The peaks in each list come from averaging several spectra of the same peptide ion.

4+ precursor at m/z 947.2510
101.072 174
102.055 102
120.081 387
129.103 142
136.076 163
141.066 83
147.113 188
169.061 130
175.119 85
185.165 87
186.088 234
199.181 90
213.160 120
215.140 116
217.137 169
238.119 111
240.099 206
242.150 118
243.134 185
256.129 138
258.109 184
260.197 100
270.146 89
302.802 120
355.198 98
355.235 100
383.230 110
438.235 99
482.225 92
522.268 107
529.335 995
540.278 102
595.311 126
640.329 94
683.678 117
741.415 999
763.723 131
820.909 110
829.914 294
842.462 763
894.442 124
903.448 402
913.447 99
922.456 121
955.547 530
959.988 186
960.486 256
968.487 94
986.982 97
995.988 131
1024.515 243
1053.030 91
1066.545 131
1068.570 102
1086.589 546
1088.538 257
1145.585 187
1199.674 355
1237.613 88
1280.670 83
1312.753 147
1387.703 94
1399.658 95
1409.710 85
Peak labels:
m/z 147.11: y1
m/z 260.20: y2
m/z 529.34: y5
m/z 741.42: y7
m/z 842.46: y8
m/z 955.55: y9
m/z 1086.59: y10
m/z 1199.67: y11
m/z 1312.75: y12
m/z 186.09: b2
m/z 540.28: b6
m/z 922.46: b18^2
m/z 995.99: b19^2
m/z 1237.61: b23^2
m/z 129.10: y1-H2O
m/z 1068.57: y10-H2O
m/z 169.06: b2-NH3
m/z 522.27: b6-H2O
m/z 913.45: b18-H2O^2
m/z 986.98: b19-H2O^2
m/z 215.14: int. LT
m/z 238.12: int. PGT-H2O
m/z 240.10: int. EQ-H2O
m/z 242.15: int. QL
m/z 243.13: int. LE
m/z 256.13: int. PGT
m/z 258.11: int. EQ
m/z 270.15: int. PTA
m/z 355.20: int. PGTV
m/z 355.24: int. QLL
m/z 383.23: int. PTAL
m/z 482.23: int. PDPTA
m/z 595.31: int. PDPTAL
m/z 101.07: imm(Q)
m/z 102.06: imm(E)
m/z 120.08: imm(F)
m/z 136.08: imm(Y)
Candidate: ANPGTVTYPRPPDFTGTAFLEQLLIMLTPDPTALK
Reliability: 90%
Mods: none | Elemental formula: C174H273N41O51S | Explained intensity: 68% | Backbone bonds with an ion: 13 of 34 | Residues whose order the peaks leave open: A1-N2, P3-V6, T7-A18, L20-L23, P29-D30, P31-A33

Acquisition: Sample origin: Escherichia coli. The technique used to fragment the peptides was HCD.